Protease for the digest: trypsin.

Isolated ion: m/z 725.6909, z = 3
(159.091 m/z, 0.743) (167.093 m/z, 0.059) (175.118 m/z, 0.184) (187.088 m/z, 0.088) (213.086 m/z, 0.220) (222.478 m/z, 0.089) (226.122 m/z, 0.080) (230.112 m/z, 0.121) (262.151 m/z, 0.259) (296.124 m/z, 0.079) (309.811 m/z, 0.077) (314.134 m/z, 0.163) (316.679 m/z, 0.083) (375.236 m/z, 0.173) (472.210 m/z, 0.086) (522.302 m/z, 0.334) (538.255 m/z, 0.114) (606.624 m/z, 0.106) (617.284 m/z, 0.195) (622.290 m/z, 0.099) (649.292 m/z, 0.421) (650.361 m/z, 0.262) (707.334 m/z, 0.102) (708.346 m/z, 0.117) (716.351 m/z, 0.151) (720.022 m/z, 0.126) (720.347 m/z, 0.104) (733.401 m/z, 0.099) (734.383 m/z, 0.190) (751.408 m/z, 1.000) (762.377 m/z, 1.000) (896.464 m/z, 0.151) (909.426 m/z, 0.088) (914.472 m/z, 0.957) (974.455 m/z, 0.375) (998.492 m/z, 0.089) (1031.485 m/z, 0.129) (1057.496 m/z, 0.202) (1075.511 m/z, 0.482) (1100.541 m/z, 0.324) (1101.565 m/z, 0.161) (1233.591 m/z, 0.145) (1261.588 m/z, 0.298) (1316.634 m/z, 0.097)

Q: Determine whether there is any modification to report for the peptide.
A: The answer is no.

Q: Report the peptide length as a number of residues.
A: Peptide length = 17 residues.

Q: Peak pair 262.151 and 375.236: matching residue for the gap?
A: Subtraction gives 113.085, which matches the residue mass of leucine or isoleucine (L/I) (113.084).

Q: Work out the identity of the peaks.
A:
y1 175.118
y2 262.151
y3 375.236
y4 522.302
y5 650.361
y6 751.408
y7 914.472
y8 1100.541
y10 1316.634
b5 649.292
b6 762.377
b8 974.455
b9 1075.511
b9²⁺ 538.255
b10 1261.588
y5-H2O²⁺ 316.679
y6-H2O 733.401
y6-NH3 734.383
y7-H2O 896.464
b9-H2O 1057.496
b10-H2O²⁺ 622.290
a10 1233.591
internal PD 213.086
internal TQ 230.112
internal PDT-H2O 296.124
internal PDT 314.134
immonium W 159.091

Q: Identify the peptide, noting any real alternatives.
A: SRFEELPDTWYTQFISR
Confidence: near certain, 99%

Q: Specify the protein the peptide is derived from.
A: (thale cress) hypothetical protein (AT9943_LOCUS23146, A0A7G2FJ62), residues 170 to 186; the same sequence is also encoded elsewhere (other genes: 4).

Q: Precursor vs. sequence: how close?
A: Error in ppm: +3.5 (calculated m/z 725.6884).

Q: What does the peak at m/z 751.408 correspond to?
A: That peak, m/z 751.408, is y6: the last 6 residues (TQFISR), charge 1+.

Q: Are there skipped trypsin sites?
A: 1, on the C-terminal side of R2.